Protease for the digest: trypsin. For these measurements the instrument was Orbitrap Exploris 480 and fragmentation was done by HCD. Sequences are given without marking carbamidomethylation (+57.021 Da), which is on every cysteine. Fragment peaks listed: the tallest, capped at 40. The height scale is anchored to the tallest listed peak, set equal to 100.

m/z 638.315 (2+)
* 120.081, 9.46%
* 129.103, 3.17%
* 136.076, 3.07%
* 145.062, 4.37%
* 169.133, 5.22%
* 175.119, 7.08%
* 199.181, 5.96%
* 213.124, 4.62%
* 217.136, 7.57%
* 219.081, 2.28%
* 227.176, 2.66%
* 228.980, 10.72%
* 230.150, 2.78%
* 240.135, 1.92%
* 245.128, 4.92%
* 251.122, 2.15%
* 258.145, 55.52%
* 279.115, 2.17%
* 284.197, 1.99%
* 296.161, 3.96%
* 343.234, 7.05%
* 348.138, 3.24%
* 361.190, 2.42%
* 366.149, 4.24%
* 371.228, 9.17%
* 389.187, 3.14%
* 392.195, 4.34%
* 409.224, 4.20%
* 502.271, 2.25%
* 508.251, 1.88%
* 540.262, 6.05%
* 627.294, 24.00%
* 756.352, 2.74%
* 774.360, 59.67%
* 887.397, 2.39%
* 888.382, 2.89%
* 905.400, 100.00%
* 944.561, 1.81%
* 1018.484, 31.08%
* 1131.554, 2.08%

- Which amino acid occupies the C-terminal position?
  Arginine, symbol R.

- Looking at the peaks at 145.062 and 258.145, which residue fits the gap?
  The gap comes to 113.083. The residue that fits is leucine or isoleucine (L/I), residue mass 113.084.

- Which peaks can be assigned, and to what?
  * 120.081 = immonium F
* 145.062 = b_2
* 175.119 = y_1
* 199.181 = internal LI-CO
* 219.081 = internal SM
* 227.176 = internal LI
* 230.150 = a_3
* 240.135 = b_3-H2O
* 245.128 = y_2-NH3
* 251.122 = internal MF-CO
* 258.145 = b_3
* 279.115 = internal MF
* 284.197 = internal GLI
* 343.234 = a_4
* 348.138 = internal MFS-H2O
* 366.149 = internal MFS
* 371.228 = b_4
* 392.195 = y_3-NH3
* 409.224 = y_3
* 502.271 = b_5
* 540.262 = y_4
* 627.294 = y_5
* 756.352 = y_6-H2O
* 774.360 = y_6
* 887.397 = y_7-H2O
* 888.382 = y_7-NH3
* 905.400 = y_7
* 1018.484 = y_8
* 1131.554 = y_9

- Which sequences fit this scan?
  SGLIMFSMFSR (99%)

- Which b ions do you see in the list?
  b2, b3, b4 and b5.

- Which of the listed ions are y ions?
  y1, y3, y4, y5, y6, y7, y8 and y9.

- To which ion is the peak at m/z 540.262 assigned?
  The peak at m/z 540.262 is the ion y_4, which here means the last 4 residues (MFSR), charge 1+.